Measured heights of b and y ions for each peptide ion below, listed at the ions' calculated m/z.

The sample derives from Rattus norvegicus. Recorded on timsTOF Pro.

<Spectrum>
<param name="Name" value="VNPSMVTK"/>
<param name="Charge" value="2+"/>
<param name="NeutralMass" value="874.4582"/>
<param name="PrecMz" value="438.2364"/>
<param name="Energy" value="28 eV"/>
<mz>776.397 662.354 565.301 529.244 478.269 347.229 248.160</mz>
<rel>75 100 59 39 61 56 45</rel>
<ann>"y7" "y6" "y5" "b5" "y4" "y3" "y2"</ann>
</Spectrum>

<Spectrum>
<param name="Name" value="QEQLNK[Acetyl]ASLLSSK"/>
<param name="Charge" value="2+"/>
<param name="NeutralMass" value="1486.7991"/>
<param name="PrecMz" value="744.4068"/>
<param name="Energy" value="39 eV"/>
<mz>1359.748 1230.705 1102.647 1054.553 989.563 941.469 875.520 854.437 783.400 705.414 634.377 613.294 547.345 434.261 386.167 321.177</mz>
<rel>12 22 60 35 59 60 68 44 14 100 25 28 94 29 65 14</rel>
<ann>"y12" "y11" "y10" "b9" "y9" "b8" "y8" "b7" "b6" "y7" "y6" "b5" "y5" "y4" "b3" "y3"</ann>
</Spectrum>

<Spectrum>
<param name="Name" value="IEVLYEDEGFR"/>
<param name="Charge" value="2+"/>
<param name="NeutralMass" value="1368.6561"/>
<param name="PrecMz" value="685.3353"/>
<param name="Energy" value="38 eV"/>
<mz>1256.579 1127.537 1028.468 915.384 862.419 752.321 623.278 508.251 455.286 342.202 243.134</mz>
<rel>28 15 47 100 10 34 22 13 74 62 16</rel>
<ann>"y10" "y9" "y8" "y7" "b7" "y6" "y5" "y4" "b4" "b3" "b2"</ann>
</Spectrum>

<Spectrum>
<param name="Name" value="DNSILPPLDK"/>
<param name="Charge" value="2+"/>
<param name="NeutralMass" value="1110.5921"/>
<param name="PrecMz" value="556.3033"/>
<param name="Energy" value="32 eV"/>
<mz>850.467 795.497 682.413 640.330 569.329 472.277 230.077</mz>
<rel>35 21 36 36 100 8 14</rel>
<ann>"b8" "y7" "y6" "b6" "y5" "y4" "b2"</ann>
</Spectrum>

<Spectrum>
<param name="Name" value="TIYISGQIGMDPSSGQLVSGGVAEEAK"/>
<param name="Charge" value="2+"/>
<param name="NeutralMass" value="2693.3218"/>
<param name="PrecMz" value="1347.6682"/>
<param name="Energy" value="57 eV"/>
<mz>1064.545 763.398 760.384 703.362 646.341 547.272 476.235 378.202 347.193</mz>
<rel>44 52 8 40 40 100 47 65 71</rel>
<ann>"b10" "b7" "y8" "y7" "y6" "y5" "y4" "b3" "y3"</ann>
</Spectrum>

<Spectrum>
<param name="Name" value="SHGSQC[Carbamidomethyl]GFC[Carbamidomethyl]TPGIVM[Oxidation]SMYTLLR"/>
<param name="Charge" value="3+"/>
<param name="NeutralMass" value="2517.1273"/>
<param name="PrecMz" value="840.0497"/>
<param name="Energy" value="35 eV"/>
<mz>1396.733 1122.409 1030.506 1021.361 883.471 796.439 749.394</mz>
<rel>22 39 28 31 36 100 60</rel>
<ann>"y12" "b10" "y8" "b9" "y7" "y6" "y13²⁺"</ann>
</Spectrum>

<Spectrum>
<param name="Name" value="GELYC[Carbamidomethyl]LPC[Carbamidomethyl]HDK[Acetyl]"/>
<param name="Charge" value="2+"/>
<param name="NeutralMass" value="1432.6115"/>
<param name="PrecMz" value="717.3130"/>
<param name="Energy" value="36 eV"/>
<mz>1247.555 1134.471 971.407 833.386 811.377 736.333 698.293 623.249 601.240 463.219 441.209 304.150 300.155</mz>
<rel>7 6 20 5 18 18 100 9 12 17 17 12 12</rel>
<ann>"y9" "y8" "y7" "b7" "y6" "b6" "y5" "b5" "y4" "b4" "y3" "y2" "b3"</ann>
</Spectrum>

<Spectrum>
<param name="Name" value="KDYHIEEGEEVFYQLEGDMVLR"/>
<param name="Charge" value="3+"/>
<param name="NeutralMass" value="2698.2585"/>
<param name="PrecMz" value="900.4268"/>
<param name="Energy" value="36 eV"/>
<mz>1329.596 1263.081 1230.527 1223.609 1206.539 1060.546 1033.971 1021.972 1005.460 957.451 940.939 932.487 915.421 884.397 820.367 819.403 786.378 738.836 690.360 685.842 665.302 657.336 633.339 615.767 612.308 551.246 544.251 530.776 518.312 393.693 387.271 288.203</mz>
<rel>40 24 19 28 18 49 41 50 8 47 53 77 33 48 73 49 17 69 48 61 39 46 21 78 51 77 36 100 35 82 33 20</rel>
<ann>"b11" "b21²⁺" "b10" "y10" "b20²⁺" "y9" "b17²⁺" "y17²⁺" "b16²⁺" "y16²⁺" "b15²⁺" "y8" "b7" "b14²⁺" "b13²⁺" "y7" "b6" "b12²⁺" "y6" "y11²⁺" "b11²⁺" "b5" "y5" "b10²⁺" "y10²⁺" "b9²⁺" "b4" "y9²⁺" "y4" "b6²⁺" "y3" "y2"</ann>
</Spectrum>

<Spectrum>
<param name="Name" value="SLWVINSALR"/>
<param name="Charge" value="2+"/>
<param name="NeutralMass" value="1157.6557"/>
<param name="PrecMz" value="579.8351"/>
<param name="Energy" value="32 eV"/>
<mz>772.468 673.399 599.355 560.315 446.272 387.203</mz>
<rel>15 100 63 44 43 7</rel>
<ann>"y7" "y6" "b5" "y5" "y4" "b3"</ann>
</Spectrum>

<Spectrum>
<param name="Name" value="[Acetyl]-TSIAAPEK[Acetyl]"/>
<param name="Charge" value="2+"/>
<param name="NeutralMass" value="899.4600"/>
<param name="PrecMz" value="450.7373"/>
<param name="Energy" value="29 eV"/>
<mz>670.377 557.293 486.256 415.219 344.182 231.098</mz>
<rel>69 89 23 40 27 100</rel>
<ann>"y6" "y5" "y4" "y3" "b3" "b2"</ann>
</Spectrum>

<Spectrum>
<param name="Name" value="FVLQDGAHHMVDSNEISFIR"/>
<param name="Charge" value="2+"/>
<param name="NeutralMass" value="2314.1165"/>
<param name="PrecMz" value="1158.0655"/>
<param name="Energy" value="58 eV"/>
<mz>1447.700 1350.626 1235.599 1179.600 1136.531 1080.532 965.505 868.431 731.372 660.335 603.314</mz>
<rel>58 59 34 13 50 41 87 53 100 90 52</rel>
<ann>"y12" "b12" "b11" "y10" "b10" "y9" "y8" "b8" "b7" "b6" "b5"</ann>
</Spectrum>

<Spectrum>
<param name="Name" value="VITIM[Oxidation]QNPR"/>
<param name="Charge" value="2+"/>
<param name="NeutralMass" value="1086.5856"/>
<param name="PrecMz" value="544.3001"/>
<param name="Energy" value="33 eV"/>
<mz>988.524 875.440 774.393 661.309 574.327 514.273 386.215 272.172</mz>
<rel>45 100 38 60 33 49 57 31</rel>
<ann>"y8" "y7" "y6" "y5" "b5" "y4" "y3" "y2"</ann>
</Spectrum>